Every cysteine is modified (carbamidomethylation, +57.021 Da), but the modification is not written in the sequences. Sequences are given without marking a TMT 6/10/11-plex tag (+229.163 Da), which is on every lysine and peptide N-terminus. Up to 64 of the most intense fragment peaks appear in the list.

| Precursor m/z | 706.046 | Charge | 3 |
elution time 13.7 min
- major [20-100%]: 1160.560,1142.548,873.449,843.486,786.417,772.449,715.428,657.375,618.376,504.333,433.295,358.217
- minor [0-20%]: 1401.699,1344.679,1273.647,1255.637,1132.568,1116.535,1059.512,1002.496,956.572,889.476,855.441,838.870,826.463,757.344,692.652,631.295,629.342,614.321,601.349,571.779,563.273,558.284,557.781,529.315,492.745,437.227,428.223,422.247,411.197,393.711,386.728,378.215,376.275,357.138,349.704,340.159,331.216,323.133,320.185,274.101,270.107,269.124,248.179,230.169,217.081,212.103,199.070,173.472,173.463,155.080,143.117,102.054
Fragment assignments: y1 +K (376.28) | y2 +G (433.30) | y3 +A (504.33) | y4 +N (618.38) | y5 +P (715.43) | y5++ (358.22) | y6 +G (772.45) | y6++ (386.73) | y7 +A (843.49) | y7++ (422.25) | y8 +I (956.57) | b1 +T (331.22) | b3 +PT (529.32) | b4 +Q (657.38) | b5 +E (786.42) | b6 +S (873.45) | b7 +E (1002.50) | b8 +G (1059.51) | b9 +T (1160.56) | b10 +I (1273.65) | b11 +A (1344.68) | b12 +G (1401.70) | y4-NH3 (601.35) | y5-NH3++ (349.70) | y6-NH3++ (378.22) | y7-NH3 (826.46) | b6-H2O (855.44) | b9-H2O (1142.55) | b10-H2O (1255.64) | a9 (1132.57) | internal-GP (155.08) | internal-ES-H2O (199.07) | internal-PN (212.10) | internal-ES (217.08) | internal-GPN (269.12) | internal-SEG (274.10) | internal-AGPN (340.16) | imm E (102.05) | intact tag (230.17)
First choice: TPTQESEGTIAGPNAGK, very high
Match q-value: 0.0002; Species: Chaetomium thermophilum

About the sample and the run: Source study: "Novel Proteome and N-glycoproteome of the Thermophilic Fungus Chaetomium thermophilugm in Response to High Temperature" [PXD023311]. The origin of the sample is Thermochaetoides thermophila. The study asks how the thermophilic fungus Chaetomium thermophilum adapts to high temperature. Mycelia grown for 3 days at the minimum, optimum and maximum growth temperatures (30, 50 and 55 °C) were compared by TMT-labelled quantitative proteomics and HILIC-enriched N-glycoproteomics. Conditions of this sample: strain: CGMCC 3.17990; material: mycelium; medium: CCM medium; time: 3 days growth; temperature: 30, 50 and 55 °C mixed in one TMT set; fraction: 10. Peptides were produced with trypsin as the protease. Instrument and fragmentation method: Q Exactive Plus, HCD.